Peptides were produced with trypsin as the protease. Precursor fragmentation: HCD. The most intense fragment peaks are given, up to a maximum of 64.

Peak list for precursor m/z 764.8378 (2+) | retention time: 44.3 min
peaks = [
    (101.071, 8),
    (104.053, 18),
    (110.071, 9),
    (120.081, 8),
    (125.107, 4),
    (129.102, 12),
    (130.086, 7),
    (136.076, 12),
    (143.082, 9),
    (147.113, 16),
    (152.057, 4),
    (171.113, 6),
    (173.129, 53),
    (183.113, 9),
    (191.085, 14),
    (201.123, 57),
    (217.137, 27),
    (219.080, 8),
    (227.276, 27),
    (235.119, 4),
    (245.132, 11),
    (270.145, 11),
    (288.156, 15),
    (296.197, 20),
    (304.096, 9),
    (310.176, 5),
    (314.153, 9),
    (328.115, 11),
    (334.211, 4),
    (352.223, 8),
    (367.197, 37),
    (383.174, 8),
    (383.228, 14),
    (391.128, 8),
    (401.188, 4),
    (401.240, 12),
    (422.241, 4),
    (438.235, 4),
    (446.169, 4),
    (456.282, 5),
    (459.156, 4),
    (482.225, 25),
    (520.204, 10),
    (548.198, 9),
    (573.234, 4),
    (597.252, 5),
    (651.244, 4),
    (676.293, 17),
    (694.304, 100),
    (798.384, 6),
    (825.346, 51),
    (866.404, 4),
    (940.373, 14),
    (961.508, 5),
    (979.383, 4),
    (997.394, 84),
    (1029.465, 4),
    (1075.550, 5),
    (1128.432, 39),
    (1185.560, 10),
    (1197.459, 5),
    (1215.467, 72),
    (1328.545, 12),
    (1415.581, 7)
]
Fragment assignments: 104.05 -> imm(M) | 129.10 -> y1-H2O | 130.09 -> y1-NH3 | 136.08 -> imm(Y) | 147.11 -> y1 | 173.13 -> a2 | 183.11 -> b2-H2O | 191.09 -> int SM-CO | 201.12 -> b2 | 219.08 -> int SM | 270.15 -> int SIS-H2O | 288.16 -> int SIS | 296.20 -> b3-H2O | 304.10 -> int MGD | 310.18 -> y2 | 328.12 -> int PDD | 367.20 -> y3 | 383.23 -> b4-H2O | 391.13 -> int SMGD | 401.24 -> b4 | 459.16 -> int DMPD | 482.23 -> y4 | 548.20 -> int PDDGY | 597.25 -> y5 | 676.29 -> y6-H2O | 694.30 -> y6 | 825.35 -> y7 | 940.37 -> y8 | 979.38 -> y9-H2O | 997.39 -> y9 | 1128.43 -> y10 | 1197.46 -> y11-H2O | 1215.47 -> y11 | 1328.55 -> y12 | 1415.58 -> y13
Top candidate: LSISMGDMPDDGYK [high]
Modified residues: none
Formula: C64H101N15O24S2
Calculated monoisotopic mass: 1527.6585 Da
Mass error: +1.6 ppm
Explained intensity: 78%
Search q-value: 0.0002
Order not fixed by the main ion series: none